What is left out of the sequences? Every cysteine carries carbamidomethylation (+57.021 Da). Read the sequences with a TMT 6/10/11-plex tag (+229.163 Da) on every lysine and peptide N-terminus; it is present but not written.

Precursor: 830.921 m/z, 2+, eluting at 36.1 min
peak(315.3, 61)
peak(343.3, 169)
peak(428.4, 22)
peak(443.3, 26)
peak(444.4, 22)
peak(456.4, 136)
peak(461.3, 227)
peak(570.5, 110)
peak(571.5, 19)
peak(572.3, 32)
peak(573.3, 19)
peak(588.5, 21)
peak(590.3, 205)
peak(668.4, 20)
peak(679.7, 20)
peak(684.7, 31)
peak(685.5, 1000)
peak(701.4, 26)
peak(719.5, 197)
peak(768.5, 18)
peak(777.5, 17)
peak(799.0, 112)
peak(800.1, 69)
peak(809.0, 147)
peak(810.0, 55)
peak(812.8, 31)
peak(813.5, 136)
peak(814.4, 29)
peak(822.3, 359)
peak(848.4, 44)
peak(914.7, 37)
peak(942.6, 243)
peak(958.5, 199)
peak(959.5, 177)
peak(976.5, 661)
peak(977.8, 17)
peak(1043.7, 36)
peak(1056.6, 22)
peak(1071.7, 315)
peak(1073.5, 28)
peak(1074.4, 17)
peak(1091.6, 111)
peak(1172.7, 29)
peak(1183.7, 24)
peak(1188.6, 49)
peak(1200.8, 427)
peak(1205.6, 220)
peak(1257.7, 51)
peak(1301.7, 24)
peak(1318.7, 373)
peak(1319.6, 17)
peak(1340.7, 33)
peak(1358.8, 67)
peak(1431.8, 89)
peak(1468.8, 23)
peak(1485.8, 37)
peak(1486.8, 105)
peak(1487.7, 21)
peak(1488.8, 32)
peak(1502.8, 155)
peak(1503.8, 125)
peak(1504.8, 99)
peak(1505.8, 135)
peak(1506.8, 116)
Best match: LLNDQEEEGTQR (prob. 0.99)
Modified residues: only the fixed ones
Chemical formula: C65[13C]4H114N19[15N]O27
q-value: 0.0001
Protein match: T-cell acute lymphocytic leukemia protein 1 (TAL1, P17542)
Protein's organism: Homo sapiens
Precursor neutral mass: 1659.827 Da
Identified fragments: y4 (461.3), y5 +E (590.3), y6 +E (719.5), y7 +E (848.4), y8 +Q (976.5), y9 +D (1091.6), y10 +N (1205.6), y11 +L (1318.7), b1 +L (343.3), b2 +L (456.4), b3 +N (570.5), b4 +D (685.5), b5 +Q (813.5), b6 +E (942.6), b7 +E (1071.7), b8 +E (1200.8), b9 +G (1257.7), b10 +T (1358.8), b11 +Q (1486.8), y4-H2O (443.3), y5-H2O (572.3), y6-H2O (701.4), y8-H2O (958.5), y9-H2O (1073.5), y10-NH3 (1188.6), y11-NH3 (1301.7), b4-NH3 (668.4), b8-NH3 (1183.7), b10-H2O (1340.7), b11-H2O (1468.8), a1 (315.3), a2 (428.4), a6 (914.7), a7 (1043.7), a8 (1172.7), prec-H2O 2+ (822.3), b3 isotope (571.5), b5 isotope (814.4), y11 isotope (1319.6), b11 isotope (1487.7)

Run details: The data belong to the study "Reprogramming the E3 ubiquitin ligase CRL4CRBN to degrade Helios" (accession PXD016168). The sample originates from Homo sapiens. Sample details: run type: fraction series; strain: Jurkat; material: cells; health: T-cell acute lymphoblastic leukemia cell line; time: 4 hours; tmt channels: vehicle (DMSO) x3, ALV1 1 µM, ALV2 1 µM; fraction: 14. Cleavage enzyme: trypsin. Tandem mass spectra were obtained on Orbitrap Fusion Lumos by means of CID fragmentation. Fragment m/z values are accurate only to about 0.5.